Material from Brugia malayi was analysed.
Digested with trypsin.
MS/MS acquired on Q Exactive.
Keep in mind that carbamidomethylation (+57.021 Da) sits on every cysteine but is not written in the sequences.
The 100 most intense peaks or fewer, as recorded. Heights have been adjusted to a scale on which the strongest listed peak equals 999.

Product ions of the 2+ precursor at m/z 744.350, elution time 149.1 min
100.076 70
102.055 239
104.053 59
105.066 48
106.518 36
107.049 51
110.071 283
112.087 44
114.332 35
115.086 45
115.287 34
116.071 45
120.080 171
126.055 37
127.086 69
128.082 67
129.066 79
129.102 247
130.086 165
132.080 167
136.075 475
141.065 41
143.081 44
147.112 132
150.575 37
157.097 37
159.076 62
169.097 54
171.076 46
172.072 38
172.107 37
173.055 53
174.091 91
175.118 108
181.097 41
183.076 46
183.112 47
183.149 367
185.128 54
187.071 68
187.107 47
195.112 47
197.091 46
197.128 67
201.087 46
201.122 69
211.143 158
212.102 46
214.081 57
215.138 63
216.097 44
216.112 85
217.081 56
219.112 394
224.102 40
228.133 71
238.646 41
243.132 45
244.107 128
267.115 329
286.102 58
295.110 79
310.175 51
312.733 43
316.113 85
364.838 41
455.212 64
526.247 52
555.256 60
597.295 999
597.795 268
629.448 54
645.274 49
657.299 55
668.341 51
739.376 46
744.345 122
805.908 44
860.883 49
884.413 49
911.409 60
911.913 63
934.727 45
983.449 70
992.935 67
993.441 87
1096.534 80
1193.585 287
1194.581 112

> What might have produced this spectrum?
YMPIEDALNMYK (99%)

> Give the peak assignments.
102.055 → E immonium
104.053 → M immonium
129.102 → y1-18
130.086 → y1-17
136.075 → Y immonium
147.112 → y1
267.115 → a2
295.110 → b2
310.175 → y2
316.113 → internal EDA
455.212 → internal PIED
526.247 → internal PIEDA
555.256 → y4
597.295 → y10^2
597.795 → y10^2 iso1
668.341 → y5
739.376 → y6
744.345 → precursor^2
983.449 → y8
1096.534 → y9
1193.585 → y10
1194.581 → y10 iso1

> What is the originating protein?
Bm2291 (Bm2291, A0A0H5SDM0), residues 176 to 187.